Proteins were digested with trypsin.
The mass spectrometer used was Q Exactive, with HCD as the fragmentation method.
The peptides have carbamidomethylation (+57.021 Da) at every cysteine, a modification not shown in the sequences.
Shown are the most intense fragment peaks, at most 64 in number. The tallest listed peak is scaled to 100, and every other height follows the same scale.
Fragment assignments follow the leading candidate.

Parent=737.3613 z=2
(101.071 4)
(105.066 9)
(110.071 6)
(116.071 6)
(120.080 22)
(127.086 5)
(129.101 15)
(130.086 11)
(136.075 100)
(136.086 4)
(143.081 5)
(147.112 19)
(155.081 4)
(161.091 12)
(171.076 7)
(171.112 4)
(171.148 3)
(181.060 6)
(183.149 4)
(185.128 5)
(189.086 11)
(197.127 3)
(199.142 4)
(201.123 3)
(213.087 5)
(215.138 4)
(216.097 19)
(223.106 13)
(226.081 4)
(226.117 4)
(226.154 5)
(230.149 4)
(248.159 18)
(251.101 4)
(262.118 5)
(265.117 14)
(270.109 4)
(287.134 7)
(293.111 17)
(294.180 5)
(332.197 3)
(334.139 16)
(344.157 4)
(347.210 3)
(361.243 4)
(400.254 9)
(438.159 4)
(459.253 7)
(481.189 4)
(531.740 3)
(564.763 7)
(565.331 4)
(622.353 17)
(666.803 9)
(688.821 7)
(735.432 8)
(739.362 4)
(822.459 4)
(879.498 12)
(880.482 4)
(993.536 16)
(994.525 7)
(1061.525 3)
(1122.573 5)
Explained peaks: 120.080 (imm. F) | 129.101 (y1-H2O) | 130.086 (y1-NH3) | 136.075 (imm. Y) | 147.112 (y1) | 161.091 (a2) | 171.076 (b2-H2O) | 171.112 (internal IG) | 189.086 (b2) | 197.127 (internal IT-H2O) | 201.123 (internal SI) | 215.138 (internal IT) | 223.106 (internal SY-CO) | 230.149 (y2-H2O) | 248.159 (y2) | 251.101 (internal SY) | 262.118 (internal GGF) | 265.117 (internal YE-CO) | 293.111 (internal YE) | 334.139 (b3-H2O) | 361.243 (y3) | 481.189 (b4) | 565.331 (y5) | 622.353 (y6) | 735.432 (y7) | 822.459 (y8) | 879.498 (y9) | 993.536 (y10) | 1122.573 (y11)
Suggested sequence: TSYENGSIGGFITK
Conf.: 99%
Modifications: none
Formula: C65H100N16O23
Calculated mass: 1472.7147 Da
Cleavages seen: 11 of 13
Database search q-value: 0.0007
Observed mass: 1472.708 Da
Specificity: one end was not made by the enzyme